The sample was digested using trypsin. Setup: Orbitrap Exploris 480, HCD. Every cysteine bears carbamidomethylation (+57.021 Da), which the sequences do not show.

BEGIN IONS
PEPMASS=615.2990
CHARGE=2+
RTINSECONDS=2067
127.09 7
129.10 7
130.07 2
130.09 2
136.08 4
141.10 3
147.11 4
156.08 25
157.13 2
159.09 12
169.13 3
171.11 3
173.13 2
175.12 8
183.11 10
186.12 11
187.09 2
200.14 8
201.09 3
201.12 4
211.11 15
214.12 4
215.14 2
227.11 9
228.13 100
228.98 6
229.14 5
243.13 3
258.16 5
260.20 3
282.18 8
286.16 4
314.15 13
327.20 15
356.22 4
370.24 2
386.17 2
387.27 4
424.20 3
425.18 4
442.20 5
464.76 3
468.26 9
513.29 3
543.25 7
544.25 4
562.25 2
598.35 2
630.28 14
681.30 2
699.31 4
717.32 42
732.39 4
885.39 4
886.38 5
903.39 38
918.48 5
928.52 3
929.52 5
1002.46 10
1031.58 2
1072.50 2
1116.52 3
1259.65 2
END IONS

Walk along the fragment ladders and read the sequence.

Converting the precursor at m/z 615.2990 (2+) to neutral mass gives 1228.583 Da.

For the y series, read from the C-terminus and start from water plus a proton (19.018):
y1 156.08: +137.06 = H
y2 227.11: +71.03 = A
y3 314.15: +87.04 = S
y4 442.20: +128.05 = Q
y5 543.25: +101.05 = T
y6 630.28: +87.03 = S
y7 717.32: +87.04 = S
y8 903.39: +186.07 = W
y9 1002.46: +99.07 = V
Last y ion to whole peptide (MH+): 227.13 = possibly A + R, or L/I + N, or Q + V (order not shown)

b ladder, starting at 1.007 for a proton, read from the N-terminus:
b2 228.13: +227.12 = possibly A + R, or L/I + N, or Q + V (order not shown)
b3 327.20: +99.07 = V
b4 513.29: +186.09 = W

Putting the steps together: [227.12]VWSSTQSAH. This is not a full sequence.

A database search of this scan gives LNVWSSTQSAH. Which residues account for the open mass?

The gap of 227.12 is LN, calculated 227.127.
Its calculated mass is 1228.584 Da, and the precursor gives 1228.583.

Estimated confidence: near certain, 99%
Peak assignments:
156.08  y1
159.09  imm W
186.12  internal-NV-CO
200.14  a2
211.11  b2-NH3
214.12  internal-NV
227.11  y2
228.13  b2
229.14  b2 13C
258.16  internal-VW-CO
286.16  internal-VW
314.15  y3
327.20  b3
424.20  y4-H2O
425.18  y4-NH3
442.20  y4
513.29  b4
543.25  y5
630.28  y6
717.32  y7
885.39  y8-H2O
903.39  y8
1002.46  y9